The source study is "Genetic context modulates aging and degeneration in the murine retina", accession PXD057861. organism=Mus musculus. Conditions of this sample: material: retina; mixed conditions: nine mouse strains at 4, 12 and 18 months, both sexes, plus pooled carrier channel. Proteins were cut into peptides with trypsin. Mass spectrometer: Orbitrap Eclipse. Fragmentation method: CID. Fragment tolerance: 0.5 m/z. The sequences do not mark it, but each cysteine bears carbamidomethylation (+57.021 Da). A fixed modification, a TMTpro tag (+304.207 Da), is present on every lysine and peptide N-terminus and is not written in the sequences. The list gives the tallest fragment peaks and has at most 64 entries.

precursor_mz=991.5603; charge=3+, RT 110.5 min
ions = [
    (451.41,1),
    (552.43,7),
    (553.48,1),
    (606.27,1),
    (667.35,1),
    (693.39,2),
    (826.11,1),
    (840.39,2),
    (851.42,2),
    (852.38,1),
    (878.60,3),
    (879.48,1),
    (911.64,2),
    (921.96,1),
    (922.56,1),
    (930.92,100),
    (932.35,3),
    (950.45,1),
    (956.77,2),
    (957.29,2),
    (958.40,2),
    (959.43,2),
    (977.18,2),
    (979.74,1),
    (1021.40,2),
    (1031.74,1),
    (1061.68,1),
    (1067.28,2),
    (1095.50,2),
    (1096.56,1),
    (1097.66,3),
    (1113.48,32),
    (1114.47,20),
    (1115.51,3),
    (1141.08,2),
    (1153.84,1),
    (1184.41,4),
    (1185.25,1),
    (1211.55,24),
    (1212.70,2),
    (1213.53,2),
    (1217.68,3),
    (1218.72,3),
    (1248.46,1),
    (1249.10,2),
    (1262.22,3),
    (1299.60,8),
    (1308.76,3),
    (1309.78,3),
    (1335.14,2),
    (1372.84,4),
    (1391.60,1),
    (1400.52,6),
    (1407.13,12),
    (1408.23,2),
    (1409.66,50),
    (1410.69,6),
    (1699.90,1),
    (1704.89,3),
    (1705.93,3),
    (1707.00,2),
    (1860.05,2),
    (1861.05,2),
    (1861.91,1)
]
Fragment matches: 552.43 = y2 | 553.48 = y2 iso1 | 878.60 = b13++ | 911.64 = b6 | 930.92 = y14++ | 1113.48 = b8 | 1114.47 = b8 iso1 | 1184.41 = y19++ | 1211.55 = b20++ | 1217.68 = y9 | 1218.72 = y9 iso1 | 1299.60 = y21++
Match: ATESFASDPILYRPVAVALDTK (confidence 0.99)
Molecular formula: C123[13C]14H220N28[15N]4O40; Theoretical neutral mass: 2971.6516 Da; Intensity explained: 56%; Cleavages seen: 6 of 21; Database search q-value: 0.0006; Protein match: Pyruvate kinase PKM (Pkm, P52480); Position in protein: 94-115; Measured neutral mass: 2971.659 Da; Order not shown by the fragments: T2-E3, S4-A6, S7-D8, P9-R13, P14-D20, T21-K22